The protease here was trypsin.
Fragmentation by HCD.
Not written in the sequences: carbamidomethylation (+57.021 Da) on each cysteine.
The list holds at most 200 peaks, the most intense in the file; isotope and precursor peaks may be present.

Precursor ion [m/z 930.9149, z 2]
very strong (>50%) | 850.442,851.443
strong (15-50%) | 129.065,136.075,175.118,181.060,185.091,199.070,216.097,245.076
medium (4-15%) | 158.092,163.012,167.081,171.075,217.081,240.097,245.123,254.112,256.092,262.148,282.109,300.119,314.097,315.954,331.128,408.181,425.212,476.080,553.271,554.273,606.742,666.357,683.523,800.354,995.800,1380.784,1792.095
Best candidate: TNTDESTFDPSIGAYSR
Confidence in the match: 90%
Alternative assignments: none
Modified residues: none; Formula: C78H117N21O32; Theoretical neutral mass: 1859.8174 Da; Error: -1.1 ppm; Specificity: one end was not made by the enzyme
Marked peaks:
  129.07 internal GA
  136.08 Imm-Y
  158.09 y1-NH3
  167.08 internal PS-H2O
  175.12 y1
  185.09 internal PS
  199.07 b2-NH3
  216.10 b2
  217.08 internal TD
  245.08 internal DE
  245.12 y2-NH3
  262.15 y2
  300.12 b3-NH3
  408.18 y3-NH3
  425.21 y3
  553.27 y5
  554.27 y5 isotope
  666.36 y6
  850.44 y8
  851.44 y8 isotope